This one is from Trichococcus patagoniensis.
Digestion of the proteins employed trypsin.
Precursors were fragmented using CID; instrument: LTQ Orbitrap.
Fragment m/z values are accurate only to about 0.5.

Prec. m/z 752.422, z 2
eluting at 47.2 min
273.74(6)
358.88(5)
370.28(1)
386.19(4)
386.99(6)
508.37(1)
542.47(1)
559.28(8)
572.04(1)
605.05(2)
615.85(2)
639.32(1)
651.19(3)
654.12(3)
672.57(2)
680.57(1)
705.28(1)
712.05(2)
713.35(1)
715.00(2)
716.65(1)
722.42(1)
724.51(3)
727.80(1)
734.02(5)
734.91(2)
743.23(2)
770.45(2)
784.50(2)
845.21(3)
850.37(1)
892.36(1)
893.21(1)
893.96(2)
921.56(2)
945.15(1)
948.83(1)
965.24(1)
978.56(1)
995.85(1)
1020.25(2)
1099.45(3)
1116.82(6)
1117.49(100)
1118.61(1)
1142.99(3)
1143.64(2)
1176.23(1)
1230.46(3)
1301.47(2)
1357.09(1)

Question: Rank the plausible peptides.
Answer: AMAIPVADNLFTLK
Assignment confidence: 0.99

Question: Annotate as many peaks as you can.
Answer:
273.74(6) [b3]
358.88(5) [a4]
370.28(1) [unknown]
386.19(4) [unknown]
386.99(6) [b4]
508.37(1) [unknown]
542.47(1) [unknown]
559.28(8) [y10^2+]
572.04(1) [unknown]
605.05(2) [unknown]
615.85(2) [unknown]
639.32(1) [unknown]
651.19(3) [y12^2+]
654.12(3) [b7]
672.57(2) [unknown]
680.57(1) [unknown]
705.28(1) [unknown]
712.05(2) [unknown]
713.35(1) [unknown]
715.00(2) [unknown]
716.65(1) [unknown]
722.42(1) [unknown]
724.51(3) [unknown]
727.80(1) [unknown]
734.02(5) [unknown]
734.91(2) [unknown]
743.23(2) [unknown]
770.45(2) [unknown]
784.50(2) [unknown]
845.21(3) [unknown]
850.37(1) [unknown]
892.36(1) [unknown]
893.21(1) [unknown]
893.96(2) [unknown]
921.56(2) [unknown]
945.15(1) [unknown]
948.83(1) [unknown]
965.24(1) [unknown]
978.56(1) [unknown]
995.85(1) [unknown]
1020.25(2) [y9]
1099.45(3) [y10-18]
1116.82(6) [unknown]
1117.49(100) [y10]
1118.61(1) [y10 13C]
1142.99(3) [unknown]
1143.64(2) [unknown]
1176.23(1) [unknown]
1230.46(3) [y11]
1301.47(2) [unknown]
1357.09(1) [unknown]

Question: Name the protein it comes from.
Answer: Septation ring formation regulator EzrA (ezrA, A0A2T5IR57), residues 42 to 55.

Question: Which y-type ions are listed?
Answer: y9, y10, y11 and y12.